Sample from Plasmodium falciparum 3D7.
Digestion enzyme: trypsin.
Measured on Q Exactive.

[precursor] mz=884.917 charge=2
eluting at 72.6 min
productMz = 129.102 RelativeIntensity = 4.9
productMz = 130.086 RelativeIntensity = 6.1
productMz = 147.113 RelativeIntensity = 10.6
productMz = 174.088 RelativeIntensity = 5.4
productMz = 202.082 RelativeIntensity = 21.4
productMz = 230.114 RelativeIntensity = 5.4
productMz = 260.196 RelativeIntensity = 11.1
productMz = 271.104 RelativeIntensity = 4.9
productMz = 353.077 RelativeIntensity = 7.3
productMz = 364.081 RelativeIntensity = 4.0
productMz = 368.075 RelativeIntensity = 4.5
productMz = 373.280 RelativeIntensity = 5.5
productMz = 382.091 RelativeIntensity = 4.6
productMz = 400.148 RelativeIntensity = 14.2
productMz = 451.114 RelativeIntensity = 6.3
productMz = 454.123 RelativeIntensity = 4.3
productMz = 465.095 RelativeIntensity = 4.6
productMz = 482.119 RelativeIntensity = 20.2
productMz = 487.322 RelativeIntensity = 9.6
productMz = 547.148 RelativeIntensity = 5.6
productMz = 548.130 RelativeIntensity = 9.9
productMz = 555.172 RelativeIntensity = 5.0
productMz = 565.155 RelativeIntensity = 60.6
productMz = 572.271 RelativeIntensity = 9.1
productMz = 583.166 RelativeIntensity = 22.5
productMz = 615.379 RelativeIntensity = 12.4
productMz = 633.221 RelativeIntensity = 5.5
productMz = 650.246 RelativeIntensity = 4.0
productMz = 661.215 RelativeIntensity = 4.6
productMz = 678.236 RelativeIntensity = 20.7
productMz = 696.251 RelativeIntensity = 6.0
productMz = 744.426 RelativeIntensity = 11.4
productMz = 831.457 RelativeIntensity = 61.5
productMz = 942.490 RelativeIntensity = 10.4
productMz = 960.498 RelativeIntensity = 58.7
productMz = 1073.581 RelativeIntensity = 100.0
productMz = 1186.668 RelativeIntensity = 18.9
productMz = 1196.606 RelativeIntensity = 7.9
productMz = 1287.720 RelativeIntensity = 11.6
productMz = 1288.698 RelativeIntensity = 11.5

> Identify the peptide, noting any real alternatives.
NSC[Trioxidation]ETLLESEQNLLK 0.90

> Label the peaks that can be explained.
{"129.102": "y1-H2O+", "130.086": "y1-NH3+", "147.113": "y1+", "174.088": "a2+", "202.082": "b2+", "260.196": "y2+", "353.077": "b3+", "364.081": "internal C[Trioxidation]ET-H2O", "368.075": "internal SC[Trioxidation]E", "373.280": "y3+", "382.091": "internal C[Trioxidation]ET", "454.123": "a4+", "465.095": "b4-NH3+", "482.119": "b4+", "487.322": "y4+", "555.172": "a5+", "565.155": "b5-H2O+", "583.166": "b5+", "615.379": "y5+", "678.236": "b6-H2O+", "696.251": "b6+", "744.426": "y6+", "831.457": "y7+", "942.490": "y8-H2O+", "960.498": "y8+", "1073.581": "y9+", "1186.668": "y10+", "1287.720": "y11+"}

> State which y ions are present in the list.
y1, y2, y3, y4, y5, y6, y7, y8, y9, y10 and y11.

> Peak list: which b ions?
b2, b3, b4, b5 and b6.

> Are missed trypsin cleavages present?
Zero missed sites.

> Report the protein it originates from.
Inner membrane complex sub-compartment protein 3 (PF3D7_1460600, Q8IKM6), residues 94 to 108.